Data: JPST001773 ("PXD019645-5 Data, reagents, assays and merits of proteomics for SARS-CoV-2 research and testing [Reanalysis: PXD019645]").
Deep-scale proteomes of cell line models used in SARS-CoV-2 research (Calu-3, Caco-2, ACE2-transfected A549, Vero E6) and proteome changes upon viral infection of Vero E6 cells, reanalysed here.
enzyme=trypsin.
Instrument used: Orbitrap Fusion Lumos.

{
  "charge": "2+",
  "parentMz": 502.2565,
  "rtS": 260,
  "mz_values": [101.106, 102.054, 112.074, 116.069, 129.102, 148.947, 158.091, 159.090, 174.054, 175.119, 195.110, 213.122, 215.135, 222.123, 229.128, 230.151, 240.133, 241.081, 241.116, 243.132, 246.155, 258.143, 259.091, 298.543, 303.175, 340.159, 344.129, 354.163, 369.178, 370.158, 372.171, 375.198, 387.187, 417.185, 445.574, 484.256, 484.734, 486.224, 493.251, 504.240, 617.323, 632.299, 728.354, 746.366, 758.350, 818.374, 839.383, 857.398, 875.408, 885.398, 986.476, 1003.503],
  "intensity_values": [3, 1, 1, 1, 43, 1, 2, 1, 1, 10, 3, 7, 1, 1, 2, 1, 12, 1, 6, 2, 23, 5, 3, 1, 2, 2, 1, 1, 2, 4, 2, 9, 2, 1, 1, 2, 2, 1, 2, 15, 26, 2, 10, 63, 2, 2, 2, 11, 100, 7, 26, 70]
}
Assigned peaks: 175.119 -> y1 +R; 246.155 -> y2 +A; 617.323 -> y5 +EEL; 746.366 -> y6 +E; 875.408 -> y7 +E; 258.143 -> b2 +KE; 387.187 -> b3 +E; 758.350 -> b6 +EEL; 158.091 -> y1-NH3; 229.128 -> y2-NH3; 728.354 -> y6-H2O; 857.398 -> y7-H2O; 240.133 -> b2-H2O; 241.116 -> b2-NH3; 369.178 -> b3-H2O; 370.158 -> b3-NH3; 101.106 -> a1; 230.151 -> a2; 493.251 -> parent-H2O 2+; 1003.503 -> parent; 241.081 -> EE-H2O internal; 243.132 -> EL internal; 259.091 -> EE internal; 102.054 -> imm. E
Call: KEEEELAR
P(correct): 0.98
PTMs: none
Precursor error: +0.3 ppm
Share of listed intensity explained: 72%
Order not shown by the fragments: E4-L6